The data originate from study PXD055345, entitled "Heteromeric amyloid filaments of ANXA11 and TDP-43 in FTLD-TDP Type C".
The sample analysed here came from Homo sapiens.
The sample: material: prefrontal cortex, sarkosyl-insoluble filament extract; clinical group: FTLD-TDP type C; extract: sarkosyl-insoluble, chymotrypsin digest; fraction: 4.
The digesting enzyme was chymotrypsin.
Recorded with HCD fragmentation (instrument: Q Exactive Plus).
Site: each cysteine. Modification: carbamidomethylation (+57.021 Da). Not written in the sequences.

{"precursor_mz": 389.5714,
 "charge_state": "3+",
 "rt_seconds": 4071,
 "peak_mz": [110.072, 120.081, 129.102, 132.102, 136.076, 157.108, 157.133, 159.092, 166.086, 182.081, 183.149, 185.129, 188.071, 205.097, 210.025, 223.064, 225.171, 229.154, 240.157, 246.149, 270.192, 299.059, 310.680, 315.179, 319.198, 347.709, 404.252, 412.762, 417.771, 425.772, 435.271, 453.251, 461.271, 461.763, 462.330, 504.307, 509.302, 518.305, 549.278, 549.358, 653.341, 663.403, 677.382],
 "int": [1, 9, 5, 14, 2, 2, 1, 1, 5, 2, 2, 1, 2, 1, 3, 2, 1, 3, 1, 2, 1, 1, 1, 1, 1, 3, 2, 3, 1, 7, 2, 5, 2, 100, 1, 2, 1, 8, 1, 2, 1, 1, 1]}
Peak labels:
- y1, 132.102
- b2, 270.192
- b5^2+, 319.198
- b6^2+, 347.709
- b7^2+, 404.252
- b8^2+, 461.763
- b9^2+, 518.305
- b5-NH3^2+, 310.680
- b6-NH3, 677.382
- b8-NH3^2+, 453.251
- b9-H2O^2+, 509.302
Possible peptides:
  RIPNRGIDLL: secure, 99%
Mods: none
Theoretical neutral mass: 1165.6931 Da
From protein: Matrin-3 (MATR3, P43243)
Location: 578-587
Organism: Homo sapiens
Precursor neutral mass: 1165.692 Da
Order not shown by the fragments: R1-I2, P3-R5